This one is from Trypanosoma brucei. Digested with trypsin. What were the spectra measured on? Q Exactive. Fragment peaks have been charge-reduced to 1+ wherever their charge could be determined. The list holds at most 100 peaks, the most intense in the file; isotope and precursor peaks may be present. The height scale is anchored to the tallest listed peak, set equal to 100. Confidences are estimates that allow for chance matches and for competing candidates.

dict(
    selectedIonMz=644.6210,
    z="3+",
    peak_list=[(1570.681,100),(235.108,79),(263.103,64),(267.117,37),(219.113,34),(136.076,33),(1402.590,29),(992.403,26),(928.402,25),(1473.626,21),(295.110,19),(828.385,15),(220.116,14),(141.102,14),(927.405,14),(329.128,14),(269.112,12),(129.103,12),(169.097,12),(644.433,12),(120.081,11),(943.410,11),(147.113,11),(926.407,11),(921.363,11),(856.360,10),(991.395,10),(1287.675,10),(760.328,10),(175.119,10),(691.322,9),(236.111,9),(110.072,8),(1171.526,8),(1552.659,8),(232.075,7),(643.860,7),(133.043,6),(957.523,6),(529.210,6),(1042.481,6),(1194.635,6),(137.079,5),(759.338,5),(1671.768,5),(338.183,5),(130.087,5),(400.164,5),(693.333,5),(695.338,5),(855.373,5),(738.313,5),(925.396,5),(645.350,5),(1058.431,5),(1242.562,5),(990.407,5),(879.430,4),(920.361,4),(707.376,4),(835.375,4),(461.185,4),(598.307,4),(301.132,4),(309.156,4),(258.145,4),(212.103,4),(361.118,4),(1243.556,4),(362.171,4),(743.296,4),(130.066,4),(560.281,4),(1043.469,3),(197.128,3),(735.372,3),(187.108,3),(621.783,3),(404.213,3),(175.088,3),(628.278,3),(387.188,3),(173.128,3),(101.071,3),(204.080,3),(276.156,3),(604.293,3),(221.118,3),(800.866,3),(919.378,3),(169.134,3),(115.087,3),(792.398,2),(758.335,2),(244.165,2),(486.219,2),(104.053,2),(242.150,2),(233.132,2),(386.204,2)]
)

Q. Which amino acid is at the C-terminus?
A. Lysine (K).

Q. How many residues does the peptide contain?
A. The peptide has 17 residues.

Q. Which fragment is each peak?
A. imm(Q) (101.071), imm(H) (110.072), imm(F) (120.081), y1-H2O (129.103), y2-NH3(2+) (130.066), y1-NH3 (130.087), imm(C(cam)) (133.043), internal PA-CO (141.102), y1 (147.113), internal PA (169.097), internal VP-CO (169.134), internal VP (197.128), internal AC[Carbamidomethyl]-CO (204.080), internal AC[Carbamidomethyl] (232.075), a2 (235.108), a2 iso1 (236.111), y2-H2O (258.145), b2 (263.103), y2 (276.156), internal PAC[Carbamidomethyl] (329.128), internal C[Carbamidomethyl]AE (361.118), b3 (362.171), y3-H2O (386.204), y3-NH3 (387.188), internal PAC[Carbamidomethyl]A (400.164), y3 (404.213), internal PAC[Carbamidomethyl]AE (529.210), y5 (604.293), y11(2+) (621.783), internal PAC[Carbamidomethyl]AEV (628.278), y6 (691.322), y7 (828.385), y15(2+) (835.375), y8-H2O (925.396), y8 (943.410), y9 (1042.481), y10 (1171.526), y11 (1242.562), y11 iso1 (1243.556), y12 (1402.590), y13 (1473.626), y14-H2O (1552.659), y14 (1570.681)

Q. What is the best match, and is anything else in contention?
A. DFVPAC[Carbamidomethyl]AEVDHSAEQEK, probability 0.99

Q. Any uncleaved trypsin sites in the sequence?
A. Count: 0.

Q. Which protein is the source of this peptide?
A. Uncharacterized protein (Tb11.50.0001, Q387H8), residues 231 to 247 (other genes whose proteins hold it: 1).

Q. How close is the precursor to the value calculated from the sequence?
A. The calculated m/z comes out at 644.6195, for an error of +2.3 ppm.

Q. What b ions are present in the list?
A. b2 and b3.